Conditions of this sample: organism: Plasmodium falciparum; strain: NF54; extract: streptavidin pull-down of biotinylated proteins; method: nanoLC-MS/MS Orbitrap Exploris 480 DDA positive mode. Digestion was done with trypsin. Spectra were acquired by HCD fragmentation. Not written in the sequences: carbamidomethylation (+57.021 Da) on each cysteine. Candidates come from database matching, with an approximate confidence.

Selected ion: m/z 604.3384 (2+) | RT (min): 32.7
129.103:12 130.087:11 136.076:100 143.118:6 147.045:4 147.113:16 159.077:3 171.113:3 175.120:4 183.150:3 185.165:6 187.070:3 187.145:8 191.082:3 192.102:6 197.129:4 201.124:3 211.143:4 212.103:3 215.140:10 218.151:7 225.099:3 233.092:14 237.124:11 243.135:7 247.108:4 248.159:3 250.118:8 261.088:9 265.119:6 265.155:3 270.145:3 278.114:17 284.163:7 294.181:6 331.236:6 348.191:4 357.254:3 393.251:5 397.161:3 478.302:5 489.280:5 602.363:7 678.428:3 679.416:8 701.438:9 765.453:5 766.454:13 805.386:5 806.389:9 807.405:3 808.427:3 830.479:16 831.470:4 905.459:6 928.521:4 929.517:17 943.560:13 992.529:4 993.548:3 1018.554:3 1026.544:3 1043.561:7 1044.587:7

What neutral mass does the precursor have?
In daltons, 1206.662, from (m/z − 1.00728) × 2.

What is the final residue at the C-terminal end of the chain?
Residue: arginine (R).

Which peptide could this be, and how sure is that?
YTIEVLNSIR (prob. 99%)

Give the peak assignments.
| m/z | ion |
|---|---|
| 136.076 | Imm-Y |
| 175.120 | y1 |
| 237.124 | a2 |
| 247.108 | b2-18 |
| 265.119 | b2 |
| 489.280 | y4 |
| 602.363 | y5 |
| 701.438 | y6 |
| 830.479 | y7 |
| 943.560 | y8 |